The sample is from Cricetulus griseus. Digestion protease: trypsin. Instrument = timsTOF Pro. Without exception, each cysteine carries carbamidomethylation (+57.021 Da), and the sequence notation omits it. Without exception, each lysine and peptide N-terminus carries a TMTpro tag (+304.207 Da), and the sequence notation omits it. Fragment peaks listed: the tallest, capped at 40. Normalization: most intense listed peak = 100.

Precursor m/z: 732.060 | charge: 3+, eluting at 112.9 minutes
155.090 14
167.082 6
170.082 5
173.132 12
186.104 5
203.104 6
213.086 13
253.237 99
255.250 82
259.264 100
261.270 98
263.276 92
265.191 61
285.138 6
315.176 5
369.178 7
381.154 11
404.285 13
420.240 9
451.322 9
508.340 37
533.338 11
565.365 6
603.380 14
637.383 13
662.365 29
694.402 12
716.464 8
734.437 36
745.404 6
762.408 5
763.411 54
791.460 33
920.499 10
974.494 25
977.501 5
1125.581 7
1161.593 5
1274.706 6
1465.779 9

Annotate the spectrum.
451.322	y1 +K
508.340	y2 +G
637.383	y3 +E
734.437	y4 +P
791.460	y5 +G
920.499	y6 +E
420.240	b1 +D
662.365	b3 +IE
763.411	b4 +T
1161.593	b8
745.404	b4-H2O

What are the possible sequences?
1. DIETPDVSLEGPEGK (prob. 99%)

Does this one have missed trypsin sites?
It has none.

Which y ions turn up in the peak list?
y1, y2, y3, y4, y5 and y6.